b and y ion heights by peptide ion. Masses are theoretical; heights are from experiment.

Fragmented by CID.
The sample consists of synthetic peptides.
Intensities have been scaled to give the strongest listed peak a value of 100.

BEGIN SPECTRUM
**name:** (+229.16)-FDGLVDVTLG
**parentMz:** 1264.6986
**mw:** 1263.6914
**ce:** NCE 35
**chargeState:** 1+
ProductMz  Abundance  assignment
377.2386   1          b1+
492.2656   26         b2+
549.2870   7          b3+
662.3711   16         b4+
761.4395   22         b5+
876.4664   100        b6+
975.5349   60         b7+
1076.5825  37         b8+
1189.6666  37         b9+
END SPECTRUM

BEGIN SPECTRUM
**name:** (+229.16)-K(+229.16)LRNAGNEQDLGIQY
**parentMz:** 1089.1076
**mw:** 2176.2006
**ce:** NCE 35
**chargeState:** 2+
ProductMz  Abundance  assignment
587.4281   4          b1+
593.3293   1          y5+
671.4038   7          b8++
700.5121   2          b2+
708.3563   1          y6+
735.4331   7          b9++
792.9465   100        b10++
849.4886   13         b11++
856.6133   3          b3+
877.9993   29         b12++
934.5413   30         b13++
965.4575   2          y8+
970.6562   2          b4+
998.5706   31         b14++
1041.6934  2          b5+
1212.7577  3          b7+
1341.8003  6          b8+
1469.8589  2          b9+
1477.7030  2          y13+
1584.8859  6          b10+
1590.7871  2          y14+
1697.9698  1          b11+
1868.0754  1          b13+
END SPECTRUM

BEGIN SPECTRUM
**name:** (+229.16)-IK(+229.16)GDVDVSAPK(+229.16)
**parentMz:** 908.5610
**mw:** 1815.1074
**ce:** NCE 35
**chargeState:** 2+
ProductMz  Abundance  assignment
343.2543   5          b1+
376.2757   8          y1+
473.3285   97         y2+
543.8316   10         b6++
544.3656   14         y3+
631.3976   17         y4+
636.8818   9          b8++
672.4004   16         b9++
700.5121   18         b2+
720.9268   1          b10++
730.4661   75         y5+
737.4375   17         y10++
845.4930   9          y6+
872.5605   63         b4+
944.5614   33         y7+
971.6290   8          b5+
1086.6559  100        b6+
1116.6099  15         y9+
1185.7244  19         b7+
1272.7563  14         b8+
1343.7935  64         b9+
1440.8462  2          b10+
1473.8677  7          y10+
END SPECTRUM

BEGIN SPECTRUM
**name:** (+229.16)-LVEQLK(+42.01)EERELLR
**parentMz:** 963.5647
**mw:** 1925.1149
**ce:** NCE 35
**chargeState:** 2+
ProductMz  Abundance  assignment
288.2030   3          y2+
343.2543   23         b1+
401.2871   19         y3+
408.2403   2          y6++
442.3227   25         b2+
472.7616   2          y7++
491.8104   2          b6++
530.3297   27         y4+
556.3317   2          b7++
557.8144   3          y8++
571.3653   45         b3+
614.3564   2          y9++
620.8530   3          b8++
678.3857   19         y10++
686.4308   31         y5+
698.9035   6          b9++
699.4238   39         b4+
742.9070   7          y11++
763.4248   28         b10++
792.4412   11         y12++
812.5079   28         b5+
815.4734   35         y6+
819.9669   48         b11++
876.5089   100        b12++
944.5160   7          y7+
982.6135   34         b6+
1111.6560  55         b7+
1114.6215  6          y8+
1227.7056  5          y9+
1240.6986  44         b8+
1355.7642  19         y10+
1396.7998  11         b9+
1484.8068  4          y11+
1525.8423  18         b10+
1583.8751  3          y12+
1638.9264  4          b11+
1752.0105  31         b12+
END SPECTRUM